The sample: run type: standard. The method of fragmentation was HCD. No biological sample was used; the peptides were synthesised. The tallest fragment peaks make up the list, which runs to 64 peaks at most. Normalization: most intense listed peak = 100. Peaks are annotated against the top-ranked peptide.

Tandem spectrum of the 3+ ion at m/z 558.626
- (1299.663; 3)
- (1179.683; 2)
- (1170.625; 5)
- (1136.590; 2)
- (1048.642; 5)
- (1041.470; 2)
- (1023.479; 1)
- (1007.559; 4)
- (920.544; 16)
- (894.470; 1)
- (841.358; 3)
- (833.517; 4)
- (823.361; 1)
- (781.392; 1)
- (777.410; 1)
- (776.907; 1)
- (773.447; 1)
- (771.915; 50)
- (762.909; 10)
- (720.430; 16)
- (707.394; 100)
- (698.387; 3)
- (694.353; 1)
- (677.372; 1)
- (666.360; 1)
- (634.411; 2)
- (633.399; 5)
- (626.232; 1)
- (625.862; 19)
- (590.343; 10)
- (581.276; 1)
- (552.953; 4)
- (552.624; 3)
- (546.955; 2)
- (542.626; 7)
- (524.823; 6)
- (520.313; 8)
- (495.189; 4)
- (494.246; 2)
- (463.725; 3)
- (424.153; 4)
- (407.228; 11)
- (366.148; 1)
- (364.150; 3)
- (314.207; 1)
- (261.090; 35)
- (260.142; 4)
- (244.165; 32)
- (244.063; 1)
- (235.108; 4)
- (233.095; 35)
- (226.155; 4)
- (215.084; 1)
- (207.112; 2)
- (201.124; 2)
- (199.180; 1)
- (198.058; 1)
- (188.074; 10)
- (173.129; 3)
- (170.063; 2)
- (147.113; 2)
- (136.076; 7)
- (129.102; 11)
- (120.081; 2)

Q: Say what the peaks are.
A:
- 147.113: y1
- 244.165: y2
- 407.228: y3
- 520.313: y4
- 633.399: y5
- 720.430: y6
- 833.517: y7
- 920.544: y8
- 1048.642: y9
- 524.823: y9++
- 1179.683: y10
- 590.343: y10++
- 625.862: y11++
- 707.394: y12++
- 771.915: y13++
- 261.090: b2
- 424.153: b3
- 495.189: b4
- 626.232: b5
- 841.358: b7
- 1041.470: b9
- 129.102: y1-H2O
- 226.155: y2-H2O
- 698.387: y12-H2O++
- 762.909: y13-H2O++
- 233.095: a2
- 552.624: precursor-H2O+++
- 552.953: precursor-NH3+++
- 173.129: int(SL-CO)
- 201.124: int(SL)
- 207.112: int(YA-CO)
- 235.108: int(YA)
- 260.142: int(MK)
- 314.207: int(LSL)
- 364.150: int(EYA)
- 366.148: int(YAM)
- 494.246: int(YAMK)
- 136.076: Y immonium

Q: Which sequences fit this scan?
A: MEYAMKSLSLLYPK
ID confidence: 0.99

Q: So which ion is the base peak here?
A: The identity of the m/z 707.394 peak is y12++: the last 12 residues (YAMKSLSLLYPK), charge 2+.